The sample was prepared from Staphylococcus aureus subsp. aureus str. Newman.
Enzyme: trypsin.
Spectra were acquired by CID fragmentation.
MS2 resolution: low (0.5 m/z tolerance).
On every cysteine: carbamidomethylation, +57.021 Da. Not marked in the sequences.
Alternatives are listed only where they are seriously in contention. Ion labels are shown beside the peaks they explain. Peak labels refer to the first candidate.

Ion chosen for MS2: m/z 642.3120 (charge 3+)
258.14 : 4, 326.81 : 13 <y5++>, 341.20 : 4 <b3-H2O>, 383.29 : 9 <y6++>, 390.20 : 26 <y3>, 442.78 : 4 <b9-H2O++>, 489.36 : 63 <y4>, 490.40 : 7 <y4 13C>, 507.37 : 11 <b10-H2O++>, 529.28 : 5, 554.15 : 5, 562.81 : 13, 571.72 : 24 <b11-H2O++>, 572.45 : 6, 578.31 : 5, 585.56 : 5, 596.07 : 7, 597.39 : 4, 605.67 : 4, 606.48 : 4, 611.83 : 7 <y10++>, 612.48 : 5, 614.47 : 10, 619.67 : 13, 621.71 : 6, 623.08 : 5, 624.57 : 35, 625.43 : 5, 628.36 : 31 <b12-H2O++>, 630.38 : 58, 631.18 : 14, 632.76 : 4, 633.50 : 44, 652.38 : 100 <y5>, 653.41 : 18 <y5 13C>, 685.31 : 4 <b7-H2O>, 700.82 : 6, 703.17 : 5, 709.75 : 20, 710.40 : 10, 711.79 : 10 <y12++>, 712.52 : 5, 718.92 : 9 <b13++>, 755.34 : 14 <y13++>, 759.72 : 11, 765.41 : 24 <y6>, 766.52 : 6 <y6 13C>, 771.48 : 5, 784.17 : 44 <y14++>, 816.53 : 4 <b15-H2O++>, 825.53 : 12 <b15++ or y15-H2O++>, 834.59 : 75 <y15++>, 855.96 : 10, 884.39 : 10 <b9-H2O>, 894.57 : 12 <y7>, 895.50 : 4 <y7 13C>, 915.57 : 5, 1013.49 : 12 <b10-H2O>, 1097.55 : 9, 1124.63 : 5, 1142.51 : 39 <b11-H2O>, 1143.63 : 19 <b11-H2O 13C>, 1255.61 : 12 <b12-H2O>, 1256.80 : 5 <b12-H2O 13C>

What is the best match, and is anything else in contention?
{"EQTGSEAKAEEIYVNTR": "99%"}

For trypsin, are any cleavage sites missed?
The missed-cleavage count is 1, with no cut after K8.

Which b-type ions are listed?
b13.

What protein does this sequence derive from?
L-lactate dehydrogenase 2 (ldh2, A6QK89), residues 202 to 218.